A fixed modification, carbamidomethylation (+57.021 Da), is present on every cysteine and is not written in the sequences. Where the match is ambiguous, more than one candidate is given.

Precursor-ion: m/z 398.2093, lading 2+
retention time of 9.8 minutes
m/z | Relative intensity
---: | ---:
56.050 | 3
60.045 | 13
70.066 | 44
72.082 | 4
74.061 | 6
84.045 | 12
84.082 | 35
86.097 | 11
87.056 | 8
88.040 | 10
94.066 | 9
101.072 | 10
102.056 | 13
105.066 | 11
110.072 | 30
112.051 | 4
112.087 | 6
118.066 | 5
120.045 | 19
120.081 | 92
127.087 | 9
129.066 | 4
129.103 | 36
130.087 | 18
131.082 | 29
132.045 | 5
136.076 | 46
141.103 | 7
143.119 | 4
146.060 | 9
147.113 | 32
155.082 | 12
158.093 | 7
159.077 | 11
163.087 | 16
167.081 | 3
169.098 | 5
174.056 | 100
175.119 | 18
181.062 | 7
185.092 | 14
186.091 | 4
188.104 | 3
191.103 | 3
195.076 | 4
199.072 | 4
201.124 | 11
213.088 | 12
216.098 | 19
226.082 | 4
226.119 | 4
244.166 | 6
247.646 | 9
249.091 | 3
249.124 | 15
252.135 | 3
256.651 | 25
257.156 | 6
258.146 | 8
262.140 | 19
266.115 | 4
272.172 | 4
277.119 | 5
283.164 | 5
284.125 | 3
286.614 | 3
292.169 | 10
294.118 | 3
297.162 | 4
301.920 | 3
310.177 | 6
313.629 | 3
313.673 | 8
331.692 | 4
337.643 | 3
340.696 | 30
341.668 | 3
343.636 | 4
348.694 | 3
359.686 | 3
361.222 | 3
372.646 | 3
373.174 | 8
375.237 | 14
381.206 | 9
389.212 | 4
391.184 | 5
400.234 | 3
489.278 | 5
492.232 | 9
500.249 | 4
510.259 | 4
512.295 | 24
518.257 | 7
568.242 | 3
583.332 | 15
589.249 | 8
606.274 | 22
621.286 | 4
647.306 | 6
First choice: DPAHTVR
How sure: fairly confident
Modifications: none | Error: +0.7 ppm | Taxon: Homo sapiens | Neutral mass: 794.404 Da | Order not shown by the fragments: T5-V6
Annotated peaks:
* 70.066 = Imm-P
* 72.082 = Imm-V
* 74.061 = Imm-T
* 88.040 = a1
* 110.072 = Imm-H
* 112.087 = Imm-R-NH3
* 158.093 = y1-NH3
* 175.119 = y1
* 185.092 = a2
* 195.076 = b2-H2O
* 213.088 = b2
* 247.646 = y4-H2O++
* 256.651 = y4++
* 266.115 = b3-H2O
* 283.164 = y5-H2O++
* 284.125 = b3
* 292.169 = y5++
* 331.692 = y6-H2O++
* 340.696 = y6++
* 375.237 = y3
* 512.295 = y4
* 583.332 = y5

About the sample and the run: Origin (species): Homo sapiens. Recorded for this sample: time: 3 h; method: label-free. The proteins had been digested by trypsin. Fragmentation mode: HCD.